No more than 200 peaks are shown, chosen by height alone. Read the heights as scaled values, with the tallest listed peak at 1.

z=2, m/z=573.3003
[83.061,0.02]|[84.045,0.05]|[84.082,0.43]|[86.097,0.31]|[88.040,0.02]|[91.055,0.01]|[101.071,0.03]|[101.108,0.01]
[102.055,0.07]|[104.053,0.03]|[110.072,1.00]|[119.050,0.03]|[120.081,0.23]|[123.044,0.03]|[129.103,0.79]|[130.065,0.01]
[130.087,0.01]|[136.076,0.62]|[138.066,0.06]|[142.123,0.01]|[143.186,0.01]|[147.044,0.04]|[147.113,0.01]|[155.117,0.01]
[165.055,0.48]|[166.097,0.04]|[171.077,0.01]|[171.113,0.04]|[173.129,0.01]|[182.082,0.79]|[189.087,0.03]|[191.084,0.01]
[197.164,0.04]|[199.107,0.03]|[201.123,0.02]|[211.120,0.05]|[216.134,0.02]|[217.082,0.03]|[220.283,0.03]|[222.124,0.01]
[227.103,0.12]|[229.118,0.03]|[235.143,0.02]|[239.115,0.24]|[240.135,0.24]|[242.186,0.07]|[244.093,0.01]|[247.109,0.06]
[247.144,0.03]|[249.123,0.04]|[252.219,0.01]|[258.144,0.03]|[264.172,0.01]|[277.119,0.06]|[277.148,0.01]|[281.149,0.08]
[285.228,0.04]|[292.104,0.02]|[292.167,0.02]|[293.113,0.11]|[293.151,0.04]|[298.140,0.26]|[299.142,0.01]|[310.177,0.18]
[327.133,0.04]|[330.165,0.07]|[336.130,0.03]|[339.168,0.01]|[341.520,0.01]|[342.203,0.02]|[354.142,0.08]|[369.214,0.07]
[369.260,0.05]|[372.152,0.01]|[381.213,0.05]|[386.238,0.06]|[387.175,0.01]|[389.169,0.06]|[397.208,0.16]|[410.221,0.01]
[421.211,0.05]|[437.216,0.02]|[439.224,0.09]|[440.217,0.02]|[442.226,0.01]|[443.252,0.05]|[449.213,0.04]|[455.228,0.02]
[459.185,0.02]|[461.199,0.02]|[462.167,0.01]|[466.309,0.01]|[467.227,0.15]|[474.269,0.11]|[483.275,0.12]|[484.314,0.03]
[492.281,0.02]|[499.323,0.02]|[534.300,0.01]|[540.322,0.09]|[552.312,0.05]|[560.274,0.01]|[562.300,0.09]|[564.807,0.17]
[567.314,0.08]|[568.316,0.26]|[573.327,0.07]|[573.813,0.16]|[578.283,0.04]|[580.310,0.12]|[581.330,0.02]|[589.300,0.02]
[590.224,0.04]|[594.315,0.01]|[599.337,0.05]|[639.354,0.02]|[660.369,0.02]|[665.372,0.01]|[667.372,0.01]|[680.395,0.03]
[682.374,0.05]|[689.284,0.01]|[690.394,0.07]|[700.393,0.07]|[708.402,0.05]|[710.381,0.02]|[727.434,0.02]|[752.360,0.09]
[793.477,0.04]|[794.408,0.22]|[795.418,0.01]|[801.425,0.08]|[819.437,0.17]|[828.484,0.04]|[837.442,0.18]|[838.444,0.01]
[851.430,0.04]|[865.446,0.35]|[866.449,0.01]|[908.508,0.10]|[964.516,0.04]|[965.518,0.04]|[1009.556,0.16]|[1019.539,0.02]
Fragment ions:
  182.082 y1
  281.149 y2
  578.283 y5
  292.167 b2
  455.228 b3
  568.316 b4
  665.372 b5
  794.408 b6
  865.446 b7
  964.516 b8
  560.274 y5-H2O
  437.216 b3-H2O
  101.108 a1
  264.172 a2
  540.322 a4
  298.140 internal-PEA
  397.208 internal-PEAV
  440.217 internal-YYI
  84.045 E-H2O immonium
  84.082 K-NH3 immonium
  86.097 L/I immonium
  102.055 E immonium
  136.076 Y immonium
  299.142 internal-PEA isotope
  795.418 b6 isotope
  866.449 b7 isotope
  965.518 b8 isotope
Matches:
1. KYYIPEAVY | 0.99
Chemical formula: C57H80N10O15 | Calculated monoisotopic mass: 1144.5805 Da | Error: +4.9 ppm | Explained intensity: 33% | Cleavages seen: 7 of 8 | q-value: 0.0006 | Protein match: UDP-GlcNAc:betaGal beta-1,3-N-acetylglucosaminyltransferase 9 (B3GNT9, Q6UX72) | Measured neutral mass: 1144.586 Da

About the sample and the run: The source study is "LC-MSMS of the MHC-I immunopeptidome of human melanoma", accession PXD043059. The biological material was derived from Homo sapiens. Conditions of this sample: extract: MHC class I immunoprecipitated peptides. Digestion: none; peptides measured without protease treatment. MS used: orbitrap.